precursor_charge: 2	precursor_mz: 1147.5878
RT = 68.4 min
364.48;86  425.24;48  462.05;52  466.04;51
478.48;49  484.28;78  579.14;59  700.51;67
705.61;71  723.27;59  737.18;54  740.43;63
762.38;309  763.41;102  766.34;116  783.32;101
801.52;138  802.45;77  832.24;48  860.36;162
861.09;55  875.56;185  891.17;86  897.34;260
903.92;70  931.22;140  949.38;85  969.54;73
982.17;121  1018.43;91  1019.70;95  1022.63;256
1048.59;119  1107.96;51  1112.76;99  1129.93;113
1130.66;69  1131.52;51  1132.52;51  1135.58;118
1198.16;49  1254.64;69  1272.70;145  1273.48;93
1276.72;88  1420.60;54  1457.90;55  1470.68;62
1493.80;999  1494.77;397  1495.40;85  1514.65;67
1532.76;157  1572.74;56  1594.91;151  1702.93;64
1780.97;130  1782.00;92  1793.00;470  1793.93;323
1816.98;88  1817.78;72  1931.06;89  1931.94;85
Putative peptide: VEGSEPTTPFNLFIGNLNPNK[Label:13C(6)]
Assignment confidence: 99%
Close rivals: none in contention
Elemental formula: C97[13C]6H158N26O33
Calculated monoisotopic mass: 2293.1686 Da
Precursor mass error: -3.3 ppm
Share of listed intensity explained: 63%
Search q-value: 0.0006
Protein: Nucleolin (Ncl, P09405)
Organism: Mus musculus
Measured neutral mass: 2293.161 Da
Order not fixed by the main ion series: V1-E5, P6-T7, P9-N11, N16-L17, P19-K21
Marked peaks:
- 478.48: y4
- 484.28: b5-H2O
- 700.51: b7
- 705.61: y6
- 762.38: y7
- 763.41: y7 isotope
- 783.32: b8-H2O
- 801.52: b8
- 802.45: b8 isotope
- 875.56: y8
- 897.34: y16(2+)
- 1022.63: y9
- 1135.58: y10
- 1254.64: b12-H2O
- 1272.70: b12
- 1493.80: y13
- 1494.77: y13 isotope
- 1514.65: b14-H2O
- 1532.76: b14
- 1572.74: b15-NH3
- 1594.91: y14
- 1793.00: y16
- 1793.93: y16 isotope
- 1816.98: b17
- 1817.78: b17 isotope
- 1931.06: b18
- 1931.94: b18 isotope

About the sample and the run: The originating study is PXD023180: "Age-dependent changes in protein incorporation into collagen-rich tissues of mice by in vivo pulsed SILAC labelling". Taxon: Mus musculus. Experimental condition: treatment: pulsed SILAC heavy lysine diet. Digestion protease: trypsin. For these spectra the fragmentation method was CID. The fragment scans are low resolution (about ±0.5 m/z).